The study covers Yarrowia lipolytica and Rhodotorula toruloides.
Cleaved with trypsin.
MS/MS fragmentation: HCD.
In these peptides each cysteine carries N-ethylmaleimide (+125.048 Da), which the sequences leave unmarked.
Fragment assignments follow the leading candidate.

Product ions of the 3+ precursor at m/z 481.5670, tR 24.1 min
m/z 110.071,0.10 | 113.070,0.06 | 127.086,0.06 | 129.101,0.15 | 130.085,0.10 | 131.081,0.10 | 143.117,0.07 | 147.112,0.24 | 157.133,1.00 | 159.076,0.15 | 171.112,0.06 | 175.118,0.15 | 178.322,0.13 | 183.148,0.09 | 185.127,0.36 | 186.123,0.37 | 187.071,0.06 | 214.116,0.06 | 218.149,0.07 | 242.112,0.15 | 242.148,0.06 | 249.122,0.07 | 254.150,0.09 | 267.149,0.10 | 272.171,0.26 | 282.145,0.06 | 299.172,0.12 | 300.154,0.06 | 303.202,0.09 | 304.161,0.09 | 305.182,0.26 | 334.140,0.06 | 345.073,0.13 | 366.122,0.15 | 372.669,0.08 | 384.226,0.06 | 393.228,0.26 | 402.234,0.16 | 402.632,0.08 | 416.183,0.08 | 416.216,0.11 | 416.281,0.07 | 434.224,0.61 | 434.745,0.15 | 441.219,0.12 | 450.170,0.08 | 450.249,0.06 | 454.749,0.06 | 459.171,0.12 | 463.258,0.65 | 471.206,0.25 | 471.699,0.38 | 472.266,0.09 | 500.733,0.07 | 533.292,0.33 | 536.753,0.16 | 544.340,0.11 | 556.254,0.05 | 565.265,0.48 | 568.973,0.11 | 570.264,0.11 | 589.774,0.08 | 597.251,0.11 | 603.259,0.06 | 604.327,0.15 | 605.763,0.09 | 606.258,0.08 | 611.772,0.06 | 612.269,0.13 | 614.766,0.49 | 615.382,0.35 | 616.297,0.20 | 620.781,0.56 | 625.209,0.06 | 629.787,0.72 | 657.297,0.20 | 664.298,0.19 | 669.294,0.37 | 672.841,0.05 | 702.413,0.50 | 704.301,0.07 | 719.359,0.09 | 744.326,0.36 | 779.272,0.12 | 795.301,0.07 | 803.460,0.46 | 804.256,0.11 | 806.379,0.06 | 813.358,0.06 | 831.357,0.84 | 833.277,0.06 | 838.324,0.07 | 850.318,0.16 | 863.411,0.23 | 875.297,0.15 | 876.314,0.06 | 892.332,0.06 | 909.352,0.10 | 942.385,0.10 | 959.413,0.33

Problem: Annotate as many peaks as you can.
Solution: 175.118 = y1 +R, 304.161 = y2 +E, 441.219 = y3 +H, 570.264 = y4 +E, 657.297 = y5 +S, 744.326 = y6 +S, 372.669 = y6 2+, 831.357 = y7 +S, 416.183 = y7 2+, 959.413 = y8 +Q, 536.753 = y9 2+ +L, 565.265 = y10 2+ +G, 629.787 = y11 2+ +E, 185.127 = b2 +AL, 813.358 = y7-H2O, 942.385 = y8-NH3, 471.206 = y8-H2O 2+, 471.699 = y8-NH3 2+, 556.254 = y10-H2O 2+, 620.781 = y11-H2O 2+, 157.133 = a2, 282.145 = LEG-H2O internal, 299.172 = GLQ internal, 300.154 = LEG internal, 416.216 = LQSS internal, 110.071 = imm H

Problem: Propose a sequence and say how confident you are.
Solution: ALEGLQSSSEHER
Confidence: confident, 99%

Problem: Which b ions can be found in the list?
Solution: b2.

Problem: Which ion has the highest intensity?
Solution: At m/z 157.133 the ion is a2, which denotes the first 2 residues (AL), charge 1+, minus CO.

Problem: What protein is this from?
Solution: RHTO0S18e01684g1_1 (RHTO0S_18e01684g, A0A061BN77, Rhodotorula toruloides), residues 49 to 61 (not unique: other genes encoding it, 3).